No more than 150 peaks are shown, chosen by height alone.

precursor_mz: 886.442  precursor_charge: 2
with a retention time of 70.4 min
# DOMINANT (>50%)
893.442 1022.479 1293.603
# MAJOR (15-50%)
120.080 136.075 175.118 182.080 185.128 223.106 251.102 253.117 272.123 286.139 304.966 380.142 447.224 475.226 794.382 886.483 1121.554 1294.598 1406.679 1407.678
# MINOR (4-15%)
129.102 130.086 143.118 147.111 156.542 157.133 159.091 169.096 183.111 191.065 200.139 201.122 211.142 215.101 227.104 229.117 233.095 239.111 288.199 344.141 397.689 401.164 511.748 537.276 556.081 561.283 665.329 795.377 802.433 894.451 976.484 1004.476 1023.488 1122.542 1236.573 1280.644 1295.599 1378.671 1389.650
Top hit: HTLGQQEVEVDGLIAY
Confidence in the match: very high, 99%
Next best: none found
Formula: C78H122N20O27; Calculated mass: 1770.8788 Da; Intensity explained: 66%; Backbone bonds with an ion: 12 of 15; Source protein: N-acetylglucosamine-6-phosphate deacetylase (Amdhd2, Q8JZV7); Species: Mus musculus; Peptide ends: one end was not made by the enzyme; Order not fixed by the main ion series: H1-T2, L3-Q5
Ions assigned:
1293.60  b12
1022.48  b9
893.44  b8
1406.68  b13
794.38  b7
182.08  y1
1294.60  b12 isotope
185.13  IA internal
253.12  y2
1121.55  b10
272.12  VDG internal
136.08  imm Y
286.14  DGL internal
447.22  b8++
1407.68  b13 isotope
511.75  b9++
229.12  EV internal
665.33  b6
561.28  b10++
201.12  EV-CO internal
1236.57  b11
215.10  VD internal
1023.49  b9 isotope
1004.48  b9-H2O
894.45  b8 isotope
344.14  EVD internal
1389.65  b13-NH3
239.11  b2
401.16  EVDG internal
157.13  IA-CO internal
1295.60  b12 2nd isotope
537.28  b5

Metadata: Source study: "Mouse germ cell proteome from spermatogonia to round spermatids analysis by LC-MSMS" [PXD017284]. In terms of species, the sample is from Mus musculus. Experimental condition: material: male germ cells; fraction: fraction 1. Enzymatic digestion was performed using trypsin. The spectra come from Q Exactive HF, and fragmentation was by HCD.